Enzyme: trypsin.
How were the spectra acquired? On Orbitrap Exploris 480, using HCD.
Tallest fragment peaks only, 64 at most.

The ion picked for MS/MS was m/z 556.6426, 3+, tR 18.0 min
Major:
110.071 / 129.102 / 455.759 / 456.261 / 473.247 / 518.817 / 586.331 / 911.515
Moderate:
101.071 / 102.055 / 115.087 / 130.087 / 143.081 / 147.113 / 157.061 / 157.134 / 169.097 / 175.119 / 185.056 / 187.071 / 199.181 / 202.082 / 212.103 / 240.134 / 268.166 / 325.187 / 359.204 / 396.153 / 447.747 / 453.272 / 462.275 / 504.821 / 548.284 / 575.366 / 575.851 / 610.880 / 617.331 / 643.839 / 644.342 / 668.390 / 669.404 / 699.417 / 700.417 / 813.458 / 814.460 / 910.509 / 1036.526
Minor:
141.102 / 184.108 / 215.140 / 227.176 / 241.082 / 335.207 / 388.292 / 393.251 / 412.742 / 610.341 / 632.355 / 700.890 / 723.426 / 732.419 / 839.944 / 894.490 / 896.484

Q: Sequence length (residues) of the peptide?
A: A total of 15 residues.

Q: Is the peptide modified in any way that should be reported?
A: No reportable modification.

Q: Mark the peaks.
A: 101.07: imm. Q | 102.06: imm. E | 110.07: imm. H | 187.07: y2-H2O | 412.74: b7²⁺ | 453.27: b8-H2O²⁺ | 456.26: b4-NH3 | 462.28: b8²⁺ | 518.82: b9²⁺ | 575.37: b10²⁺ | 610.34: b5 | 610.88: b11²⁺ | 668.39: b12²⁺ | 723.43: b6 | 732.42: b13²⁺

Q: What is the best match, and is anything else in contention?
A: KRTSHITVILADQEG
Probability correct: 99%
Probable second peptide in the scan: SNPNLLNPSR (2+, m/z 556.30): 175.12: y1 | 202.08: b2 | 359.20: y3 | 473.25: y4 | 586.33: y5 | 699.42: y6 | 813.46: y7 | 910.51: y8